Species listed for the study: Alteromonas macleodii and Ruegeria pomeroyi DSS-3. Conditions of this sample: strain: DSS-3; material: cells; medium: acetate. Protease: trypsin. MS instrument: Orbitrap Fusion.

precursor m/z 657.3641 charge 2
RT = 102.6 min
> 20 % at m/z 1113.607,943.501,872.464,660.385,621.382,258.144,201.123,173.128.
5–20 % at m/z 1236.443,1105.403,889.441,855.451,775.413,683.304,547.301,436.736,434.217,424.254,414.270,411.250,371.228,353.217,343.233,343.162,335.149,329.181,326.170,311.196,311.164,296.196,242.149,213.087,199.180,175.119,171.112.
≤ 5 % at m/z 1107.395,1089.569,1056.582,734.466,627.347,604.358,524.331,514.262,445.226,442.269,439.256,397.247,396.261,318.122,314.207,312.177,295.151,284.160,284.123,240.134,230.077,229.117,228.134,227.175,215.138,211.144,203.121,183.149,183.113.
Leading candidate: SIGLAPDILVC[Carbamidomethyl]R
Estimated confidence: 65%
Not ruled out: SIGIAPDILVC[Carbamidomethyl]R, probability 30%
Ion assignments for the leading candidate: 171.112: int(IG) | 173.128: a2 | 175.119: y1 | 183.113: b2-H2O | 199.180: int(IL-CO) | 201.123: b2 | 213.087: int(PD) | 227.175: int(IL) | 229.117: int(DI) | 240.134: b3-H2O | 242.149: int(GLA) | 258.144: b3 | 284.123: int(APD) | 318.122: y2-NH3 | 326.170: int(PDI) | 335.149: y2 | 343.233: a4 | 353.217: b4-H2O | 371.228: b4 | 414.270: a5 | 424.254: b5-H2O | 434.217: y3 | 436.736: y7^2 | 439.256: int(PDIL) | 442.269: b5 | 547.301: y4 | 660.385: y5 | 775.413: y6 | 872.464: y7 | 943.501: y8 | 1056.582: y9 | 1113.607: y10
Probably co-isolated: LREDILDLGQADGHVLIDGETGTGK [z=4] - 514.262: b4 | 627.347: b5 | 855.451: b7 | 1089.569: y11